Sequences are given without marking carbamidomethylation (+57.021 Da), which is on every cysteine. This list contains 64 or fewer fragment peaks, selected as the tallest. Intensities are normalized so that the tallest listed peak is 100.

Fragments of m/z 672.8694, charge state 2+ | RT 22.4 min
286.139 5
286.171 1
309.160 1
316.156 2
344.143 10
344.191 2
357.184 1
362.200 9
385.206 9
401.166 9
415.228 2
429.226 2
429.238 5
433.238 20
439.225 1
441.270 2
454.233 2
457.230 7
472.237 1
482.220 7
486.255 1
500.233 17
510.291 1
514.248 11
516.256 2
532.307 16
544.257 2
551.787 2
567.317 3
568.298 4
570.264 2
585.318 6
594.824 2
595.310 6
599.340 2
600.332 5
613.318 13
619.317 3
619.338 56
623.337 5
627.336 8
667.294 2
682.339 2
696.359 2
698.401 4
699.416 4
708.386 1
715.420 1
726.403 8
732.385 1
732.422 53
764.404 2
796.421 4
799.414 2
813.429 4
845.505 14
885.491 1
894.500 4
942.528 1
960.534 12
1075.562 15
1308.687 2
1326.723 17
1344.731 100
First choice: VGLDDLLSVAGTGK (confidence 99%)
Modified residues: none | Elemental formula: C58H101N15O21 | Mass error: -4.0 ppm | Matched intensity: 80% | Bonds covered: 10 of 13 | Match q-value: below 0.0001 | Protein match: Tubulin/FtsZ GTPase (Amuc_0152, B2ULV2) | Taxon: Akkermansia muciniphila | Neutral mass: 1343.724 Da
Peak identities:
  286.139 GLD internal
  344.143 LDD internal
  344.191 y4-H2O+
  362.200 y4+
  385.206 b4+
  401.166 GLDD internal
  415.228 y5-H2O+
  433.238 y5+
  457.230 LDDL internal
  472.237 a5+
  482.220 b5-H2O+
  500.233 b5+
  532.307 y6+
  585.318 a6+
  594.824 y12++
  595.310 b6-H2O+
  613.318 b6+
  619.338 y7+
  623.337 y13++
  698.401 a7+
  708.386 b7-H2O+
  726.403 b7+
  732.422 y8+
  813.429 b8+
  845.505 y9+
  894.500 b9-H2O+
  942.528 y10-H2O+
  960.534 y10+
  1075.562 y11+
  1344.731 precursor+

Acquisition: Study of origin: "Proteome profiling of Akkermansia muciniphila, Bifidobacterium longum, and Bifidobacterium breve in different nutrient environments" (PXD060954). The sample originates from Akkermansia muciniphila ATCC BAA-835. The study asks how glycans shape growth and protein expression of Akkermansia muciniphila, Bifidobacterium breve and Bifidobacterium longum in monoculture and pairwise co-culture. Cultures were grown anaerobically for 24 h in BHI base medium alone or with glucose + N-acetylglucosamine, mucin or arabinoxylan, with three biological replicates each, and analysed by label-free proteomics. Sample conditions: strain: ATCC BAA-835; treatment: monoculture; medium: BHI base medium; material: cell pellet; time: 24 h. Digested with trypsin. Spectra were acquired on timsTOF Pro.